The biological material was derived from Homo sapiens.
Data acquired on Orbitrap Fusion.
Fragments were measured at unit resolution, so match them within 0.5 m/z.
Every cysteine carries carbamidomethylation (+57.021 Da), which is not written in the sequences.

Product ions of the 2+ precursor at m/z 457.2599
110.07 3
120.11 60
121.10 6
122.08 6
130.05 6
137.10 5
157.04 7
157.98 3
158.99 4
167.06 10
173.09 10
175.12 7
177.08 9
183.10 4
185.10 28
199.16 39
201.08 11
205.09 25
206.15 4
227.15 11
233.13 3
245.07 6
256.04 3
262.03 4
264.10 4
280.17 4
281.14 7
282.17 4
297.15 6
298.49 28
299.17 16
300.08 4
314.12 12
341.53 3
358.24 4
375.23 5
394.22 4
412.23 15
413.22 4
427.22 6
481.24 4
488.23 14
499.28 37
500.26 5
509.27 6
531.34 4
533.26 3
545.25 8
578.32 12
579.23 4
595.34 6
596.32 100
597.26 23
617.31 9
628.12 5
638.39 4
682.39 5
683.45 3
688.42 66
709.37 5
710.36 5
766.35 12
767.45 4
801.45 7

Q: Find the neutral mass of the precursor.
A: It comes to 912.505 Da, via (m/z − 1.00728) × 2.

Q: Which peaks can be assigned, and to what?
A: 185.10 = y1 +R[Label:13C(6)15N(4)]; 299.17 = y3 +GG; 412.23 = y4 +L; 499.28 = y5 +S; 596.32 = y6 +P; 709.37 = y7 +L; 766.35 = y8 +G; 205.09 = b2 +FG; 167.06 = y1-H2O; 281.14 = y3-H2O; 394.22 = y4-H2O; 481.24 = y5-H2O; 578.32 = y6-H2O; 177.08 = a2; 413.22 = y4 iso1; 500.26 = y5 iso1; 597.26 = y6 iso1; 767.45 = y8 iso1

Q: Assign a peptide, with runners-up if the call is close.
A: FGLPSLGGR[Label:13C(6)15N(4)] (99%)

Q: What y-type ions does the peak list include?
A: y1, y3, y4, y5, y6, y7 and y8.

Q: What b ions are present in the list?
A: b2.

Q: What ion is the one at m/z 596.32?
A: The peak at m/z 596.32 is y6: the last 6 residues (PSLGGR), charge 1+.

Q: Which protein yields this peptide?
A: Signal-induced proliferation-associated protein 1 (SIPA1, Q96FS4), residues 555 to 563.